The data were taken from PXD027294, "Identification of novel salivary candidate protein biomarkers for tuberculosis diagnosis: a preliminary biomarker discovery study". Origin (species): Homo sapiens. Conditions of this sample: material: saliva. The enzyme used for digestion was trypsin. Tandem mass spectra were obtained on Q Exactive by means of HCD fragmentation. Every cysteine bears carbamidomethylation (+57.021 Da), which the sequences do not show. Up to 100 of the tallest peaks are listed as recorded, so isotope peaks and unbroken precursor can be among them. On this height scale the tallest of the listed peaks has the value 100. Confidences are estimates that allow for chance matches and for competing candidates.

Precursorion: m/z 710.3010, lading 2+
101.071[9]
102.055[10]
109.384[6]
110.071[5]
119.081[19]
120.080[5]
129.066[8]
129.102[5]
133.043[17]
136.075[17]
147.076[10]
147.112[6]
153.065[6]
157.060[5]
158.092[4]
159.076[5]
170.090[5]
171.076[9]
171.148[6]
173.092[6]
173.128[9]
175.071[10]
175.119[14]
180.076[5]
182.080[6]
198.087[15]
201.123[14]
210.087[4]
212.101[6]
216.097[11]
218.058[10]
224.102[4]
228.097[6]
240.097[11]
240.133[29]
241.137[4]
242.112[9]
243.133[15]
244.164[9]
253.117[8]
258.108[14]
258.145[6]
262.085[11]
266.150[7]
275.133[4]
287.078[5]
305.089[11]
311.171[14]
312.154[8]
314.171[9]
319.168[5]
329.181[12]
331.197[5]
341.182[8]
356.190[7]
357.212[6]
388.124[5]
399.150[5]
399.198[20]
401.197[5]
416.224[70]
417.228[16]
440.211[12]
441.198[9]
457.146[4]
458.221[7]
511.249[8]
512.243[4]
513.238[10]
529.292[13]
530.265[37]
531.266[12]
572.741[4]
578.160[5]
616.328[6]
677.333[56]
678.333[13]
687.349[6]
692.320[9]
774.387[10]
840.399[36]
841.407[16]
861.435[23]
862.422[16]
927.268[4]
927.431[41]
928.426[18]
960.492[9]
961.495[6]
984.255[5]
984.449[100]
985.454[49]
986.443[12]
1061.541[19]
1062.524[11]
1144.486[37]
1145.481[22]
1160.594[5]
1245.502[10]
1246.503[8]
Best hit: SSTCGSYFNPGSR (prob. 0.99)
Chemical formula: C58H86N18O22S; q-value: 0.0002; Termini: one end was not made by the enzyme; Residues the ladder does not order: G11-S12
What each peak is: 175.119 [y1]; 319.168 [y3]; 416.224 [y4]; 530.265 [y5]; 677.333 [y6]; 840.399 [y7]; 927.431 [y8]; 984.449 [y9]; 1144.486 [y10]; 572.741 [y10(2+)]; 175.071 [b2]; 158.092 [y1-17]; 399.198 [y4-17]; 513.238 [y5-17]; 157.060 [b2-18]; 258.108 [b3-18]; 147.076 [a2]; 212.101 [int NP]; 218.058 [int CG]; 224.102 [int PGS-18]; 242.112 [int PGS]; 262.085 [int TC]; 287.078 [int CGS-18]; 305.089 [int CGS]; 120.080 [F immonium]; 133.043 [C(cam) immonium]; 136.075 [Y immonium]; 417.228 [y4 isotope]; 531.266 [y5 isotope]; 678.333 [y6 isotope]; 841.407 [y7 isotope]; 985.454 [y9 isotope]; 1145.481 [y10 isotope]